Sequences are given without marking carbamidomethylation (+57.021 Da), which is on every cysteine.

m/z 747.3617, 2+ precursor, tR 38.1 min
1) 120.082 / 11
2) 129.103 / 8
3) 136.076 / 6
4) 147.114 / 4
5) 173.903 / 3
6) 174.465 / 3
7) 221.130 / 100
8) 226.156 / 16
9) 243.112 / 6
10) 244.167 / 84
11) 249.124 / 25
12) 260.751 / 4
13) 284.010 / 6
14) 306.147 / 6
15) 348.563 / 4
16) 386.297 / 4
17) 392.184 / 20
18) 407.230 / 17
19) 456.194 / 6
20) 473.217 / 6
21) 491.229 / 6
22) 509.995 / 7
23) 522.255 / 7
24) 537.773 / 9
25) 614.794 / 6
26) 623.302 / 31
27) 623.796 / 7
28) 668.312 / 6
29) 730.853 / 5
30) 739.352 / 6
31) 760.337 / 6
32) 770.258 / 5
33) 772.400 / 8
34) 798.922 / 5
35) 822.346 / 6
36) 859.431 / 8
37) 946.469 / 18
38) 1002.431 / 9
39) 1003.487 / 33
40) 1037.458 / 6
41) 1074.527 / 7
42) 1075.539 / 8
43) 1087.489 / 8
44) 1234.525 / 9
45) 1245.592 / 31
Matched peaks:
- y1 +K, 147.11
- y2 +P, 244.17
- y3 +Y, 407.23
- y4 +D, 522.26
- y6 +HL, 772.40
- y7 +S, 859.43
- y8 +S, 946.47
- y9 +G, 1003.49
- y10 +A, 1074.53
- y10(2+), 537.77
- y12 +GN, 1245.59
- y12(2+), 623.30
- b2 +TF, 249.12
- b3 +G, 306.15
- b5 +NA, 491.23
- b11, 1087.49
- y1-H2O, 129.10
- y2-H2O, 226.16
- y12-NH3(2+), 614.79
- b5-H2O, 473.22
- a2, 221.13
- internal GNA, 243.11
- internal LDY, 392.18
- F immonium, 120.08
- Y immonium, 136.08
- y10 iso1, 1075.54
Putative peptide: TFGNAGSSHLDYPK (0.99)
Modified residues: none | Molecular formula: C66H96N18O22 | Intensity explained: 82% | Bonds covered: 11 of 13 | From protein: Cell cycle checkpoint protein RAD1 (RAD1, O60671) | Location: 192-205 | Residues the ladder does not order: T1-F2, H9-L10

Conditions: The sample was obtained from Homo sapiens. The spectra were recorded with HCD fragmentation.